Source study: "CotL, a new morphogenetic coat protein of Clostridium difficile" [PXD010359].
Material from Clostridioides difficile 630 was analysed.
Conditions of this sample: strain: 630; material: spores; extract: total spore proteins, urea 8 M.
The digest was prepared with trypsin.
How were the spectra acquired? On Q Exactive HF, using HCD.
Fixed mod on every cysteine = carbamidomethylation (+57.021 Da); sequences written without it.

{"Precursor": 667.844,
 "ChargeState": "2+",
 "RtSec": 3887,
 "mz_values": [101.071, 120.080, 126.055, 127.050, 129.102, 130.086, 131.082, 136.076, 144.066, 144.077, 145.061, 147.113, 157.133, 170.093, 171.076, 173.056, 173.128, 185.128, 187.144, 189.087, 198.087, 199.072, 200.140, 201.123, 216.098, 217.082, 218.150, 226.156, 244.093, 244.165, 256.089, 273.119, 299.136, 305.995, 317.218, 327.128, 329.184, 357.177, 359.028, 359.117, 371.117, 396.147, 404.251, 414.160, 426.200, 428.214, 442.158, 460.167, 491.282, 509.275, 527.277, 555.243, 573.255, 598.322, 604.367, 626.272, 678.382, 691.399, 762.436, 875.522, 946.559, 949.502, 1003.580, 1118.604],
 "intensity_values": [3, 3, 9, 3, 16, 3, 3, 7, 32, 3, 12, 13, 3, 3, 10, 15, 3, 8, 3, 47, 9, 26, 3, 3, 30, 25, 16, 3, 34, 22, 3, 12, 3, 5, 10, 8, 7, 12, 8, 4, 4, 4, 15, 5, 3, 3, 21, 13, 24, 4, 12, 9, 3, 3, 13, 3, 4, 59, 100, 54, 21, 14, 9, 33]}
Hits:
1) DTN(+0.98)GALASLSSVAK - 99%
Modifications: deamidation on N3
Theoretical neutral mass: 1333.6725 Da
Explained intensity: 71%
Bonds covered: 12 of 13
Stretches of unproven order: D1-T2
Fragment annotation: y1 147.113, y2 218.150, y3 317.218, y4 404.251, y5 491.282, y6 604.367, y7 691.399, y8 762.436, y9 875.522, y10 946.559, y11 1003.580, y12 1118.604, b2 217.082, b5 460.167, b6 573.255, y1-H2O 129.102, y1-NH3 130.086, y2-H2O 200.140, y2-NH3 201.123, b2-H2O 199.072, b4-H2O 371.117, b5-H2O 442.158, b6-H2O 555.243, a2 189.087, internal-N(+0.98)G-CO 145.061, internal-AL-CO 157.133, internal-N(+0.98)G 173.056, internal-AL 185.128, internal-N(+0.98)GA 244.093, internal-N(+0.98)GAL 357.177